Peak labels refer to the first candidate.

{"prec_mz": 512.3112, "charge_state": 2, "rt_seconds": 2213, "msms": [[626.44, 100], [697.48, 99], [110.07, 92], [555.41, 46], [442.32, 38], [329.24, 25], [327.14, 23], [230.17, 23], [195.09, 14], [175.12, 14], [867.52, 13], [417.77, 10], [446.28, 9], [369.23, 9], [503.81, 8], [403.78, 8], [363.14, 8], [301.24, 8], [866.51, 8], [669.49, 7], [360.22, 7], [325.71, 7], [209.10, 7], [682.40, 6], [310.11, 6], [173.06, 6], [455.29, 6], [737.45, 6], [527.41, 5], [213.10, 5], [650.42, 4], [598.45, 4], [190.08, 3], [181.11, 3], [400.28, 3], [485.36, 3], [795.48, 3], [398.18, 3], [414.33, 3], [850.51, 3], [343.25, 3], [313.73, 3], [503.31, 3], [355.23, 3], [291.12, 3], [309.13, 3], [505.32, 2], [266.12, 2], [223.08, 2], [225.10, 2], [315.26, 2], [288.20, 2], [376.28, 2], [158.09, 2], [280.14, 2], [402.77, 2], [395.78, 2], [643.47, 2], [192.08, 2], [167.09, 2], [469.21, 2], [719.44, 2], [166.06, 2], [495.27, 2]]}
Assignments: 190.08 is y2, 327.14 is y3, 398.18 is y4, 469.21 is y5, 329.24 is b1, 442.32 is b2, 555.41 is b3, 626.44 is b4, 697.48 is b5, 417.77 is b6^2, 446.28 is b7^2, 173.06 is y2-17, 309.13 is y3-18, 310.11 is y3-17, 301.24 is a1, 414.33 is a2, 527.41 is a3, 598.45 is a4, 669.49 is a5, 503.31 is parent-18^2, 167.09 is internal HG-28, 181.11 is internal AH-28, 195.09 is internal HG, 209.10 is internal AH, 266.12 is internal AHG, 280.14 is internal AAH, 110.07 is imm H, 230.17 is intact tag
First choice: [+229.1629]-VLIAAHGN (0.99)
Modifications: a TMT 6/10/11-plex tag on the N-terminus; Formula: C43[13C]4H79N12[15N]O12; Monoisotopic mass: 1022.6076 Da; Error: +0.3 ppm; Explained intensity: 77%; Bonds covered: 7 of 7; Precursor neutral mass: 1022.608 Da; Specificity: one end was not made by the enzyme; Order not shown by the fragments: none

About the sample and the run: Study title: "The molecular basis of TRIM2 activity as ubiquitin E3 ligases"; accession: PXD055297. The study's record names Homo sapiens and Mus musculus. The proteins were cleaved with trypsin. The spectra were recorded with HCD fragmentation.